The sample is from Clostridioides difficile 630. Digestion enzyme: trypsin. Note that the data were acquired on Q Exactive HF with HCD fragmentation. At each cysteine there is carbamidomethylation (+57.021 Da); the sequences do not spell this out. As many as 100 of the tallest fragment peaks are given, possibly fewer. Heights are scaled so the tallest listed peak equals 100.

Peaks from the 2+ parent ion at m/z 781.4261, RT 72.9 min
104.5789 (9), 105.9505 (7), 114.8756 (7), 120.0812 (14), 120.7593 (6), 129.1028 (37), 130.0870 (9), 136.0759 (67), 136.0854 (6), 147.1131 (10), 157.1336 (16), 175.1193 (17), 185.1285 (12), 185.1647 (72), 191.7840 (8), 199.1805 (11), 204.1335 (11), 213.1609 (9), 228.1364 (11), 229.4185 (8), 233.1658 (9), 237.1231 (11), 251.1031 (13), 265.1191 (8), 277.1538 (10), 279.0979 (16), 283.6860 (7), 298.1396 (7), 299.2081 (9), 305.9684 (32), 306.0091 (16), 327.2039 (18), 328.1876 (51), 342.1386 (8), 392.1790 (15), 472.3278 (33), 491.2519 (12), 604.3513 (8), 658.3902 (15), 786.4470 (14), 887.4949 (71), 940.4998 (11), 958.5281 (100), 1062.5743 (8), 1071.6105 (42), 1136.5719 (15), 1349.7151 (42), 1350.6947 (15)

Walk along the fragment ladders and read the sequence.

The 2+ precursor at m/z 781.4261 corresponds to a neutral mass of 1560.838 Da.

In the y series, reading runs from the C-terminus and begins at water plus a proton (19.018):
y1 175.1193: +156.1015 = R
y(n) 472.3278: +297.2085 = a stretch of undetermined residues
y(n) 658.3902: +186.0624 = maybe W, or A + D, or E + G; order not shown
y(n) 786.4470: +128.0568 = Q
y(n) 887.4949: +101.0479 = T
y(n) 958.5281: +71.0332 = A
y(n) 1071.6105: +113.0824 = L/I
y(n) 1349.7151: +278.1046 = maybe D + Y, or F + M; order not shown
Intact peptide (MH+) less the final y ion: 212.13 = a stretch of undetermined residues

In the b series, reading runs from the N-terminus and begins at a proton (1.007):
b2 213.1609: +212.1536 = maybe L/I + V; order not shown
b3 328.1876: +115.0267 = D
b4 491.2519: +163.0643 = Y

That gives [gap 212.1536]DYLATQ[gap 186.0624][gap 297.2085]R; these steps do not settle the rest. I and L are not distinguished.

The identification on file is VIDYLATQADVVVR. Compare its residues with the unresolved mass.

The gap of 212.1536 is VI, calculated 212.152.
The gap of 186.0624 is AD, calculated 186.064.
The gap of 297.2085 is VVV, calculated 297.205.
Calculated mass 1560.851 Da; observed 1560.838 Da.

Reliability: 90%
Peak assignments:
- 958.5281: y9
- 185.1647: a2
- 887.4949: y8
- 136.0759: Y immonium
- 328.1876: b3
- 1071.6105: y10
- 1349.7151: y12
- 472.3278: y4
- 175.1193: y1
- 157.1336: int. LA-CO
- 279.0979: int. DY
- 658.3902: y6
- 786.4470: y7
- 251.1031: int. DY-CO
- 185.1285: int. LA
- 491.2519: b4
- 277.1538: int. YL
- 213.1609: b2